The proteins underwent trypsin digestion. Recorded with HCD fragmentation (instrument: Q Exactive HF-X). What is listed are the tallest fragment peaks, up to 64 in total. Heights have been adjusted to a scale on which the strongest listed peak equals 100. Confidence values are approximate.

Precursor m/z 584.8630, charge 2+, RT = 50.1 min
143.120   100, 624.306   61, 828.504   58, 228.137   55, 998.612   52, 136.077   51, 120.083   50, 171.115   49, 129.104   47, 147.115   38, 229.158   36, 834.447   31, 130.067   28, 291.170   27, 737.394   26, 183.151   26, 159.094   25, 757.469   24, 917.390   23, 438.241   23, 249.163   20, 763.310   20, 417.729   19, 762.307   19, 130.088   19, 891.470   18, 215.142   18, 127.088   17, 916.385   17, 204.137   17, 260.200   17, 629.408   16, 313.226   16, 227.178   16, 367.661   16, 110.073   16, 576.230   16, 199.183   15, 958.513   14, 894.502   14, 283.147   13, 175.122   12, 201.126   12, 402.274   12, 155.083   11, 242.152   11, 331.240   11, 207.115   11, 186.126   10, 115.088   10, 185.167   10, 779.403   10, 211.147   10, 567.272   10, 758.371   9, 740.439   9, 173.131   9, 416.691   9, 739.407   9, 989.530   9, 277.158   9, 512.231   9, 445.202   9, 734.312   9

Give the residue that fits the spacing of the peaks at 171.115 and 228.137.
The observed gap, 57.022, agrees with the residue mass of glycine (G), 57.021.

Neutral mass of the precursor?
With 1.00728 as the proton mass, (m/z − 1.00728) × 2 = 1167.711 Da.

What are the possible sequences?
AVGLAQNLAALK
Estimated probability: 0.99

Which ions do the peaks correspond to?
y(1)-H2O 129.104 | y(1)-NH3 130.088 | a(2) 143.120 | y(1) 147.115 | b(2) 171.115 | b(3) 228.137 | internal GLA 242.152 | y(2) 260.200 | y(3)-H2O 313.226 | y(3) 331.240 | y(4) 402.274 | y(6) 629.408 | y(7)-NH3 740.439 | y(7) 757.469 | y(8) 828.504 | y(10) 998.612

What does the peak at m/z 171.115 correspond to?
m/z 171.115 = b(2); the first 2 residues (AV), charge 1+.

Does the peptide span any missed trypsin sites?
No.

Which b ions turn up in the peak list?
b2 and b3.

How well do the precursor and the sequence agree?
The theoretical value, m/z 584.8561, yields a relative error of +11.9 ppm.